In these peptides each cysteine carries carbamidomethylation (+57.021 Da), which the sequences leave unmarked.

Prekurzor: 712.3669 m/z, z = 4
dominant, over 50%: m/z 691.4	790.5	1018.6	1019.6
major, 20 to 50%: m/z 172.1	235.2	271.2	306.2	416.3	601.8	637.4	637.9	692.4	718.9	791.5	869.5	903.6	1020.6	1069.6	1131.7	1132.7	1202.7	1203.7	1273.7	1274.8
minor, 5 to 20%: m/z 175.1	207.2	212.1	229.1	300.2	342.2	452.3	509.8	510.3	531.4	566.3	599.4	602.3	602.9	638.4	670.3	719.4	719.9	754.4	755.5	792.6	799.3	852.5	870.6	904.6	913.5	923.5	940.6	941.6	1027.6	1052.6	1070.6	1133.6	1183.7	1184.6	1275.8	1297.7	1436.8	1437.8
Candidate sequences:
1. NGVVRVEDAENNLYAAIDLVCDKIR [0.99]
Chemical formula: C121H200N36O41S
Calculated mass: 2845.4392 Da
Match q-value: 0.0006
From protein: Sigma 54 modulation/S30EA ribosomal protein C-terminal domain-containing protein (CHLRE_05g237450v5, A0A2K3DSW0)
Position in protein: 137-161
Protein's organism: Chlamydomonas reinhardtii
Observed mass: 2845.438 Da
Order taken from the database: N1-G2, V4-E7, K23-I24
Annotated peaks:
| m/z | ion |
|---|---|
| 175.1 | y1 |
| 416.3 | y3 |
| 531.4 | y4 |
| 691.4 | y5 |
| 790.5 | y6 |
| 903.6 | y7 |
| 452.3 | y7^2 |
| 1018.6 | y8 |
| 509.8 | y8^2 |
| 1131.7 | y9 |
| 566.3 | y9^2 |
| 1202.7 | y10 |
| 601.8 | y10^2 |
| 1273.7 | y11 |
| 637.4 | y11^2 |
| 1436.8 | y12 |
| 718.9 | y12^2 |
| 172.1 | b2 |
| 271.2 | b3 |
| 754.4 | b7 |
| 869.5 | b8 |
| 940.6 | b9 |
| 1069.6 | b10 |
| 1183.7 | b11 |
| 1297.7 | b12 |
| 852.5 | b8-NH3 |
| 923.5 | b9-NH3 |
| 1052.6 | b10-NH3 |
| 342.2 | a4 |
| 692.4 | y5 M+1 |
| 791.5 | y6 M+1 |
| 870.6 | b8 M+1 |
| 904.6 | y7 M+1 |
| 941.6 | b9 M+1 |
| 1019.6 | y8 M+1 |
| 1070.6 | b10 M+1 |
| 1132.7 | y9 M+1 |
| 1184.6 | b11 M+1 |
| 1203.7 | y10 M+1 |
| 1274.8 | y11 M+1 |
| 1437.8 | y12 M+1 |

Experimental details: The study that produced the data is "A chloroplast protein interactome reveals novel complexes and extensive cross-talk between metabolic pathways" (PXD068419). In terms of species, the sample is from Chlamydomonas reinhardtii. Recorded for this sample: material: cells; genotype: expressing Venus-3xFLAG-tagged chloroplast protein; treatment: anti-FLAG affinity purification; medium: TP medium, air bubbling, 150 umol photons m-2 s-1 light; extract: FLAG pull-down eluate, in-gel tryptic digest. Proteolysis was carried out with trypsin. The spectra were recorded on Orbitrap Fusion Lumos. Expect fragment mass errors of up to 0.5 m/z.